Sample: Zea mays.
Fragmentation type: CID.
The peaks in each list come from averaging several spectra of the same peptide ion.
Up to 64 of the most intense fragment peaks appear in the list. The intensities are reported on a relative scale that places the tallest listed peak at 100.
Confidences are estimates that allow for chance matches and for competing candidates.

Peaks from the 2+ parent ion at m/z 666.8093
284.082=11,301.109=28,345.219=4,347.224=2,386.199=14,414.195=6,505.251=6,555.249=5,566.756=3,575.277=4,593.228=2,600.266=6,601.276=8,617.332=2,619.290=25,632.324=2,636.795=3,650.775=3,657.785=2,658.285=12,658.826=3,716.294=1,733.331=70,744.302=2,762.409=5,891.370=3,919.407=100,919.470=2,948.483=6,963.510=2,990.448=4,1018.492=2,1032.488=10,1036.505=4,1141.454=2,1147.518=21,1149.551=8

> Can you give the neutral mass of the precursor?
The calculation (m/z − 1.00728) × 2 returns 1331.604 Da.

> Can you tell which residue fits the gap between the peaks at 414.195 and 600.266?
The interval measures 186.071 and matches tryptophan (W), residue mass 186.079.

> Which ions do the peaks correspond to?
345.219 is y3 +AVR, 505.251 is y4 +C(cam), 619.290 is y5 +N, 733.331 is y6 +N, 919.407 is y7 +W, 1032.488 is y8 +I, 1147.518 is y9 +D, 301.109 is b3 +GQD, 414.195 is b4 +I, 600.266 is b5 +W, 716.294 is y6-NH3, 284.082 is b3-NH3, 1141.454 is b10-NH3, 386.199 is a4, 657.785 is prec-H2O++, 658.285 is prec-NH3++

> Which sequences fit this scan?
GQDIWNNC(cam)AVR
ID confidence: confident, 99%

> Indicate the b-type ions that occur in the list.
b3, b4 and b5.